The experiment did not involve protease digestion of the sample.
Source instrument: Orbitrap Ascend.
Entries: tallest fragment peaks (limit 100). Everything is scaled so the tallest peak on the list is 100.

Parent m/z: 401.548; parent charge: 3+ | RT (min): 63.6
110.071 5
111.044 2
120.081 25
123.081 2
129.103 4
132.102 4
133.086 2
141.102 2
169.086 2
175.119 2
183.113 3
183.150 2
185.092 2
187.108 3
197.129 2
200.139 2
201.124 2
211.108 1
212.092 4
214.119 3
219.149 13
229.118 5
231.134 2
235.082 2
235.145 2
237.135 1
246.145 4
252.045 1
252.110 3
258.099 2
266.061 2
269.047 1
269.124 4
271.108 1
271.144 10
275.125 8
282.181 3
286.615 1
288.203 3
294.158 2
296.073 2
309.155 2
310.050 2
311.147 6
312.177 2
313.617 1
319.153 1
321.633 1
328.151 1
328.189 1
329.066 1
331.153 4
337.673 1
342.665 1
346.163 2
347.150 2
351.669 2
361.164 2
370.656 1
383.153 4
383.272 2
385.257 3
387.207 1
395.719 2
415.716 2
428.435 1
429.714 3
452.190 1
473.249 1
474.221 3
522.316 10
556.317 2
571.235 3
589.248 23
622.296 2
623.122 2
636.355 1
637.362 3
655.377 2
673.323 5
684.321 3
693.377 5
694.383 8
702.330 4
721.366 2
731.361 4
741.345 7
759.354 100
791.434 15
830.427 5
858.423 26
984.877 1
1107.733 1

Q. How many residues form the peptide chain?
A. 11 residues long.

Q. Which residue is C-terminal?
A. L/I = leucine or isoleucine.

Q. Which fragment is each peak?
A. imm(H) 110.071 | y1+ 132.102 | int VN 214.119 | y2-NH3+ 229.118 | y2+ 246.145 | b2+ 275.125 | b5-NH3++ 286.615 | b3-H2O+ 328.151 | y3-NH3+ 328.189 | b6-H2O++ 342.665 | b3+ 346.163 | b6++ 351.669 | b8++ 429.714 | int HAQD 452.190 | b4+ 474.221 | b5-H2O+ 571.235 | b5+ 589.248 | b6-H2O+ 684.321 | b6+ 702.330 | a7+ 731.361 | b7-H2O+ 741.345 | b7+ 759.354 | a8+ 830.427 | b8+ 858.423

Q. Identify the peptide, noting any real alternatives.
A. HHAQDLGVVNL
Probability correct: 99%
Close rivals: none in contention

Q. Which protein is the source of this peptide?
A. Nuclear factor NF-kappa-B p100 subunit (NFKB2, Q00653), residues 512 to 522.